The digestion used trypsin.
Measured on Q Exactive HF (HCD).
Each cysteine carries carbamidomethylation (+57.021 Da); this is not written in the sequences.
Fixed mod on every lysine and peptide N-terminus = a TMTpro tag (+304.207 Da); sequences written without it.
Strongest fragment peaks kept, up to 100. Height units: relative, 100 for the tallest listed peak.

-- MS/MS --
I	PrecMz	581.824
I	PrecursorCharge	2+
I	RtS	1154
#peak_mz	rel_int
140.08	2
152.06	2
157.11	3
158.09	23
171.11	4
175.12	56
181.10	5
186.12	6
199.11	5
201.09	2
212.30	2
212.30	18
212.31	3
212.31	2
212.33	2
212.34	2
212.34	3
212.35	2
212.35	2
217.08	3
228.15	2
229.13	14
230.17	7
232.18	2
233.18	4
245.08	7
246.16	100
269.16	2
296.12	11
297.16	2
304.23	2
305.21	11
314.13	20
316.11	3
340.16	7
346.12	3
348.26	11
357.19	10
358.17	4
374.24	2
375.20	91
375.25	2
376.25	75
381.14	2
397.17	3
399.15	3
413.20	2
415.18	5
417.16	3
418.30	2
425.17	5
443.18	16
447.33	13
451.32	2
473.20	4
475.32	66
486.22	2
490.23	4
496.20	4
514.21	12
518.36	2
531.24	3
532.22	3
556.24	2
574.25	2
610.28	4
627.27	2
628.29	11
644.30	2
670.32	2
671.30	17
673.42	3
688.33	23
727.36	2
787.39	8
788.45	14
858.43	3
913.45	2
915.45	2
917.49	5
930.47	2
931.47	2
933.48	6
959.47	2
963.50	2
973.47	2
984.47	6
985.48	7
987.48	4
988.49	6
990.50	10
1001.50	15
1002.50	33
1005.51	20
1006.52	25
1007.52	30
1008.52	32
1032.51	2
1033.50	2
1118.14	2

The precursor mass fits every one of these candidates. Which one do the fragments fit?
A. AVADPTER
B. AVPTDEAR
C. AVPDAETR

B, that is, AVPTDEAR. Match counts for b and y ions: 5 for A, 11 for B and 5 for C.

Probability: 0.99
Interpreted peaks: 246.16 is y2 | 375.20 is y3 | 376.25 is b1 | 475.32 is b2 | 175.12 is y1 | 158.09 is y1-NH3 | 688.33 is y6 | 314.13 is int(PTD) | 671.30 is y6-NH3 | 443.18 is int(PTDE) | 229.13 is y2-NH3 | 788.45 is b5 | 447.33 is a2 | 514.21 is int(PTDEA) | 296.12 is int(PTD-H2O) | 348.26 is a1 | 305.21 is cleaved tag | 357.19 is y3-H2O | 787.39 is y7 | 245.08 is int(DE) | 199.11 is int(PT) | 917.49 is b6 | 181.10 is int(PT-H2O) | 358.17 is y3-NH3 | 490.23 is y4 | 473.20 is y4-NH3 | 171.11 is int(PT-CO) | 316.11 is int(DEA) | 346.12 is int(TDE) | 673.42 is b4 | 157.11 is y1-H2O | 217.08 is int(TD) | 417.16 is int(TDEA) | 670.32 is y6-H2O | 201.09 is int(EA) | 413.20 is int(VPTD) | 574.25 is y5-NH3 | 228.15 is y2-H2O